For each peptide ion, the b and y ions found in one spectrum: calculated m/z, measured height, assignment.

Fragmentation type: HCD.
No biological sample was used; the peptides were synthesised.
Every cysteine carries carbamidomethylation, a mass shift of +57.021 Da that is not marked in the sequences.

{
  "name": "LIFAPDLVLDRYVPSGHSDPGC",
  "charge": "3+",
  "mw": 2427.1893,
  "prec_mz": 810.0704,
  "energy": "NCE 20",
  "mz_values": [179.0485, 227.1754, 333.1227, 374.2438, 445.2809, 448.1497, 457.1771, 627.3663, 672.2406, 708.8979, 758.4321, 780.3490, 829.8832, 869.5131, 886.4252, 913.3469, 943.9387, 992.4651, 1027.9836, 1048.5442, 1101.5178, 1125.5813, 1158.0599],
  "intensity_values": [7, 380, 96, 157, 123, 5, 17, 7, 7, 27, 35, 18, 19, 6, 12, 181, 21, 568, 199, 18, 1000, 6, 26],
  "ion": ["y1", "b2", "y3", "b3", "b4", "y4", "y9^2", "b11^2", "y6", "b12^2", "b13^2", "y14^2", "y15^2", "b8", "y16^2", "y9", "y17^2", "y18^2", "y19^2", "b19^2", "y20^2", "b21^2", "y21^2"]
}

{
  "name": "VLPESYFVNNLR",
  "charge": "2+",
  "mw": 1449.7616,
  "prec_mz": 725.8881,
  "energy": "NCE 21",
  "mz_values": [175.1190, 213.1598, 288.2030, 310.2125, 402.2459, 439.2551, 506.7642, 516.2889, 526.2871, 571.2855, 615.3573, 619.8118, 676.3539, 689.3505, 762.4257, 836.4189, 925.4890, 935.4873, 1012.5211, 1049.5303, 1141.5636, 1163.5731, 1238.6165, 1276.6572],
  "intensity_values": [3, 31, 3, 1, 3, 3, 1, 15, 4, 1, 16, 1000, 24, 7, 23, 4, 13, 4, 25, 1, 6, 1, 59, 1],
  "ion": ["y1", "b2", "y2", "b3", "y3", "b4", "y8^2", "y4", "b5", "y9^2", "y5", "y10^2", "y11^2", "b6", "y6", "b7", "y7", "b8", "y8", "b9", "y9", "b10", "y10", "b11"]
}

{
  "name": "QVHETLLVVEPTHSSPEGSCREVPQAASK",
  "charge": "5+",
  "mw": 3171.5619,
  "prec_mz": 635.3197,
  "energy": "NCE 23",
  "mz_values": [147.1128, 228.1343, 234.1448, 298.1454, 354.6874, 411.2294, 460.7636, 494.2358, 505.9122, 510.2979, 595.2834, 601.3304, 609.6199, 643.3024, 645.3170, 675.6533, 708.3675, 718.6675, 751.6903, 758.3646, 784.7131, 801.8807, 821.4516, 845.3967, 920.5200, 1012.9764, 1014.5052],
  "intensity_values": [31, 13, 36, 26, 49, 125, 139, 32, 36, 52, 148, 46, 85, 33, 60, 878, 470, 311, 1000, 87, 628, 36, 439, 88, 154, 44, 25],
  "ion": ["y1", "b2", "y2", "b5^2", "b6^2", "b7^2", "b8^2", "b4", "y14^3", "b9^2", "b5", "y6", "y17^3", "y18^3", "y12^2", "y19^3", "b6", "y20^3", "y21^3", "y14^2", "y22^3", "y15^2", "b7", "y16^2", "b8", "y19^2", "b19^2"]
}

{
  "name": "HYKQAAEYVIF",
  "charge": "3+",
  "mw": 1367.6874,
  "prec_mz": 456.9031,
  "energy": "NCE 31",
  "mz_values": [166.0863, 279.1703, 301.1295, 350.1823, 414.7036, 496.2352, 545.7695, 557.2831, 628.3202, 699.3573, 812.4189, 828.3999, 991.4632, 1090.5316],
  "intensity_values": [1000, 85, 118, 46, 170, 475, 86, 54, 75, 67, 9, 134, 161, 79],
  "ion": ["y1", "y2", "b2", "b6^2", "b7^2", "b8^2", "b9^2", "b4", "b5", "b6", "y7", "b7", "b8", "b9"]
}

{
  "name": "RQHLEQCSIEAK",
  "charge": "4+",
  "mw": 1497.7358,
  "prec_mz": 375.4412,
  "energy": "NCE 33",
  "mz_values": [147.1128, 211.6166, 218.1499, 230.6419, 268.1586, 285.1670, 318.1521, 332.6799, 347.1925, 354.1733, 396.7092, 418.2025, 422.2259, 448.2188, 460.2766, 476.7245, 520.2405, 535.3099, 547.3086, 664.3525, 792.4111],
  "intensity_values": [541, 149, 560, 13, 304, 145, 12, 816, 358, 10, 942, 9, 1000, 22, 252, 85, 16, 322, 95, 534, 134],
  "ion": ["y1", "b3^2", "y2", "y4^2", "b4^2", "b2", "b7^3", "b5^2", "y3", "y6^2", "b6^2", "y7^2", "b3", "y11^3", "y4", "b7^2", "b8^2", "b4", "y5", "b5", "b6"]
}

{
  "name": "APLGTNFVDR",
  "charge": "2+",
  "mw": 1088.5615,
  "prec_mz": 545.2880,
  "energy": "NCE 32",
  "mz_values": [169.0972, 175.1190, 282.1812, 290.1459, 339.2027, 376.1903, 389.2143, 461.2431, 509.7694, 536.2827, 554.2933, 650.3256, 751.3734, 808.3948, 915.4570, 921.4789, 1018.5316],
  "intensity_values": [342, 138, 45, 30, 31, 6, 44, 12, 555, 112, 5, 117, 147, 1000, 13, 652, 53],
  "ion": ["b2", "y1", "b3", "y2", "b4", "y6^2", "y3", "y8^2", "y9^2", "y4", "b6", "y5", "y6", "y7", "b9", "y8", "y9"]
}